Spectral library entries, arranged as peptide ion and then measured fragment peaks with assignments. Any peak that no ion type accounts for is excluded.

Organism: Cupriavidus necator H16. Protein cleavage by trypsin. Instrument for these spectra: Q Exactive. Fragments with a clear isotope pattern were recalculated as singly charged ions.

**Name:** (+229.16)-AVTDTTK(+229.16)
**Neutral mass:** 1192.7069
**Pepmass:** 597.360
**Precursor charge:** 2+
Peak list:
	230.172[40] [whole tag]
	273.214[9] [a1]
	301.209[20] [b1]
	372.283[5] [a2]
	376.278[9] [y1]
	400.278[11] [b2]
	473.332[2] [a3]
	477.325[5] [y2]
	501.326[3] [b3]
	588.360[2] [prec-H2O^2]
	616.353[16] [b4]
	693.401[4] [y4]
	717.401[3] [b5]
	794.448[9] [y5]
	818.450[2] [b6]
	893.517[6] [y6]
	1193.721[100] [prec]
ID confidence: confident

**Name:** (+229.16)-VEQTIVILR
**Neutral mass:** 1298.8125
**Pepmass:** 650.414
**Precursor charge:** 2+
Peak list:
	158.094[4] [y1-NH3]
	175.120[31] [y1]
	230.172[54] [whole tag]
	271.178[6] [y2-NH3]
	301.246[9] [a1]
	329.241[8] [b1]
	458.283[6] [b2]
	586.341[5] [b3]
	669.379[6] [b4-H2O]
	687.390[17] [b4]
	782.464[5] [b5-H2O]
	800.475[16] [b5]
	842.548[6] [y7]
	899.544[17] [b6]
	971.591[11] [y8]
	1012.628[6] [b7]
	1299.819[100] [prec]
ID confidence: confident

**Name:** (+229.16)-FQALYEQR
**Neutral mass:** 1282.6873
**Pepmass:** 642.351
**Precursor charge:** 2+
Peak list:
	101.072[7] [Q immonium]
	102.056[6] [E immonium]
	112.088[6] [R-NH3 immonium]
	120.082[7] [F immonium]
	136.077[28] [Y immonium]
	158.094[10] [y1-NH3]
	175.120[34] [y1]
	230.172[61] [whole tag]
	286.153[12] [y2-NH3]
	303.180[45] [y2]
	349.246[10] [a1]
	377.241[15] [b1]
	505.300[20] [b2]
	548.342[7] [a3]
	576.337[33] [b3]
	661.426[5] [a4]
	689.421[35] [b4]
	708.370[4] [y5]
	779.407[8] [y6]
	824.489[4] [a5]
	852.485[15] [b5]
	907.466[10] [y7]
	981.528[17] [b6]
	1283.698[100] [prec]
ID confidence: confident

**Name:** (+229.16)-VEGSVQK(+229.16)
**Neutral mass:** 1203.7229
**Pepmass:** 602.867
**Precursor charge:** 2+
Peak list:
	102.056[4] [E immonium]
	230.172[55] [whole tag]
	301.246[10] [a1]
	329.241[12] [b1]
	376.278[16] [y1]
	430.288[4] [a2]
	458.283[6] [b2]
	504.336[6] [y2]
	701.404[4] [b5]
	747.459[6] [y5]
	829.464[3] [b6]
	876.505[8] [y6]
	1204.738[100] [prec]
ID confidence: fairly confident

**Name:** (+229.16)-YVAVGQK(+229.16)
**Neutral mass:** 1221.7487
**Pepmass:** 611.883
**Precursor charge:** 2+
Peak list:
	136.077[16] [Y immonium]
	230.172[100] [whole tag]
	365.241[12] [a1]
	376.278[23] [y1]
	393.236[26] [b1]
	492.305[15] [b2]
	561.359[20] [y3]
	563.345[18] [b3]
	660.426[15] [y4]
	662.410[12] [b4]
	731.465[15] [y5]
	830.533[9] [y6]
ID confidence: confident

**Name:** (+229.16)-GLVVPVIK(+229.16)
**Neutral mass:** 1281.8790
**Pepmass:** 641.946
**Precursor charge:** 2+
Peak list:
	197.129[6] [internal VP]
	230.171[49] [whole tag]
	287.193[12] [b1]
	372.282[10] [a2]
	376.277[34] [y1]
	400.277[27] [b2]
	471.351[9] [a3]
	489.361[13] [y2]
	499.345[48] [b3]
	570.419[5] [y3-H2O]
	598.414[40] [b4]
	685.482[57] [y4]
	784.551[9] [y5]
	794.535[5] [b6]
	883.618[4] [y6]
	1282.888[100] [prec]
ID confidence: confident